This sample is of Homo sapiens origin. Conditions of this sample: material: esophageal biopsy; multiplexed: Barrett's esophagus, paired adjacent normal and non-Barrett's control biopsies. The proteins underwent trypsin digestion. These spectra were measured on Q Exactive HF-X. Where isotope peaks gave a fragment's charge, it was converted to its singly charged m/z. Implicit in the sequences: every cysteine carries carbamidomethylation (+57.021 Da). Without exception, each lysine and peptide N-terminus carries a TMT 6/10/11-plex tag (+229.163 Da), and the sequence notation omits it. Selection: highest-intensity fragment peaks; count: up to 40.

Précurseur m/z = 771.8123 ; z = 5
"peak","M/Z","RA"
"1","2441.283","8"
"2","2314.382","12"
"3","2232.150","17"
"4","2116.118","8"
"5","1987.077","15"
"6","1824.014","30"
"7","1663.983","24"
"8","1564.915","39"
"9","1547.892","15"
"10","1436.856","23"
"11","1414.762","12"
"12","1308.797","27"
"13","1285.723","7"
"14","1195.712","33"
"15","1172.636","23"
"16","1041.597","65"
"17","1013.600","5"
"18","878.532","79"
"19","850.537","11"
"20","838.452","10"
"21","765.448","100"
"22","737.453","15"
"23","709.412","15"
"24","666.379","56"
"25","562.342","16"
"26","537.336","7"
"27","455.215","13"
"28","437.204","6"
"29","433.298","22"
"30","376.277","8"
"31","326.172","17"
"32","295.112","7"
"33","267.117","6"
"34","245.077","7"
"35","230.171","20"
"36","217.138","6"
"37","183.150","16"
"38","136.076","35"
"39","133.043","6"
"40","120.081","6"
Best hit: HGLEVIYMIEPIDEYCVQQLKEFEGK
Estimated confidence: confident
Modifications: only the fixed ones | Elemental formula: C167[13C]12H279N36[15N]3O50S2 | Precursor error: +0.2 ppm | Explained intensity: 93% | Bond coverage: 21 of 25 | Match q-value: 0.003 | From protein: Heat shock protein HSP 90-alpha (HSP90AA1, P07900) | Order not shown by the fragments: H1-L3, P11-D13
Identified fragments:
mz,ion
120.08,imm(F)
133.04,imm(C(cam))
136.08,imm(Y)
230.17,tag ion
245.08,int(DE)
267.12,int(YM-28)
295.11,int(YM)
326.17,int(PID)
376.28,y1
433.30,y2
455.22,int(EPID)
537.34,b3
562.34,y3
666.38,b4
709.41,y4
737.45,a5
765.45,b5
838.45,y5
850.54,a6
878.53,b6
1013.60,a7
1041.60,b7
1172.64,b8
1195.71,y6
1285.72,b9
1308.80,y7
1414.76,b10
1436.86,y8
1547.89,y9-17
1564.92,y9
1663.98,y10
1824.01,y11
1987.08,y12
2116.12,y13
2441.28,y16